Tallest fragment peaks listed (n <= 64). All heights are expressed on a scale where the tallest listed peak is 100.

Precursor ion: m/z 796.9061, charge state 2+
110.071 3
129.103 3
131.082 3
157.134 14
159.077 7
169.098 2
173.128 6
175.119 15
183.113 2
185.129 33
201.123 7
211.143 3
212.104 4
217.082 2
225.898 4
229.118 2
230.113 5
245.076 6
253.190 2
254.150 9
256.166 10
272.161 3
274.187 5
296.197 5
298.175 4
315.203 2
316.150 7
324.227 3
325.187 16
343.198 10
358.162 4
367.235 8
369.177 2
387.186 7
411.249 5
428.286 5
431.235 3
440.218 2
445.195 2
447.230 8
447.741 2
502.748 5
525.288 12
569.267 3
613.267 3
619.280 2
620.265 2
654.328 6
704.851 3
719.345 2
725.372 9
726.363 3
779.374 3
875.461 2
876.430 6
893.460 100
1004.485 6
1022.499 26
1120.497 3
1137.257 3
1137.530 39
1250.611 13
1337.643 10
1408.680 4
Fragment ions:
175.119	y1 +R
274.187	y2 +V
411.249	y3 +H
525.288	y4 +N
654.328	y5 +E
725.372	y6 +A
893.460	y8 +PA
447.230	y8²⁺
1022.499	y9 +E
1137.530	y10 +D
569.267	y10²⁺
1250.611	y11 +L
1337.643	y12 +S
1408.680	y13 +A
704.851	y13²⁺
185.129	b2 +LA
256.166	b3 +A
343.198	b4 +S
779.374	y7-NH3
876.430	y8-NH3
1004.485	y9-H2O
502.748	y9-H2O²⁺
1120.497	y10-NH3
325.187	b4-H2O
157.134	a2
315.203	a4
131.082	internal AS-CO
159.077	internal AS
169.098	internal PA
173.128	internal SL-CO
183.113	internal SL-H2O
201.123	internal SL
212.104	internal AAS-H2O
217.082	internal DE-CO
229.118	internal LD
230.113	internal AAS
245.076	internal DE
254.150	internal ASL-H2O
272.161	internal ASL
316.150	internal SLD
358.162	internal LDE
369.177	internal EPAA
387.186	internal ASLD
445.195	internal SLDE
110.071	imm. H
Assignment: LAASLDEPAAENHVR
Probability correct: 99%
PTMs: none | Chemical formula: C67H109N21O24 | Monoisotopic mass: 1591.7954 Da | Mass error: +1.4 ppm | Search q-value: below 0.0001 | Precursor neutral mass: 1591.798 Da | Order not fixed by the main ion series: L1-A2, P8-A9

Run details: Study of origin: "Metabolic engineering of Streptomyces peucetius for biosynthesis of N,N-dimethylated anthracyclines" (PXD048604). The sample analysed here came from Streptomyces peucetius subsp. caesius. The protease used was trypsin. These are HCD spectra acquired on Q Exactive HF.